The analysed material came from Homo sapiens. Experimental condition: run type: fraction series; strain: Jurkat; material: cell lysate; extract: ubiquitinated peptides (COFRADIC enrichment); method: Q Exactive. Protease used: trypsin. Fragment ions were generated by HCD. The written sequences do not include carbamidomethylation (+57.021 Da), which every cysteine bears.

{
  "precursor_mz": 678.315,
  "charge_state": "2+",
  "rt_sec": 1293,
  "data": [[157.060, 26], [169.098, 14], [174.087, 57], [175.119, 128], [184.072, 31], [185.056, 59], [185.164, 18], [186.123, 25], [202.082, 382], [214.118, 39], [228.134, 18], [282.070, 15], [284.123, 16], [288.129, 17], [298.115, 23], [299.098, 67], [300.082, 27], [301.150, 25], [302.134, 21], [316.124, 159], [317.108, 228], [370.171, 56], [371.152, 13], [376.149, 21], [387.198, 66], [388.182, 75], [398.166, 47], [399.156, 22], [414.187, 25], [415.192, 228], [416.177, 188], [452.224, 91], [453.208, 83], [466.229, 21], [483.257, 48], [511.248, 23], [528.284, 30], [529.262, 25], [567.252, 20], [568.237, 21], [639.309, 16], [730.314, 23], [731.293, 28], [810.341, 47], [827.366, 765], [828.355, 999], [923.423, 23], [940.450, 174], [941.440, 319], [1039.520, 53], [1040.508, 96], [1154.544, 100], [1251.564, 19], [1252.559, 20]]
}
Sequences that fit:
  NSN[Deamidated]VIPYDYNR [0.99]
Mods: deamidation on N3
Monoisotopic mass: 1354.6153 Da
Protein: Receptor-type tyrosine-protein phosphatase C (PTPRC, P08575)
Location: 974-984
Organism: Homo sapiens
Neutral mass: 1354.615 Da
What each peak is:
174.087	a2
175.119	y1
184.072	b2-H2O
185.056	b2-NH3
202.082	b2
284.123	internal SN[Deamidated]V-H2O
299.098	b3-H2O
300.082	b3-NH3
302.134	internal SN[Deamidated]V
317.108	b3
376.149	internal PYD
388.182	a4
398.166	b4-H2O
414.187	y6++
416.177	b4
452.224	y3
511.248	b5-H2O
529.262	b5
567.252	y4
730.314	y5
810.341	y6-NH3
827.366	y6
923.423	y7-NH3
940.450	y7
1039.520	y8
1154.544	y9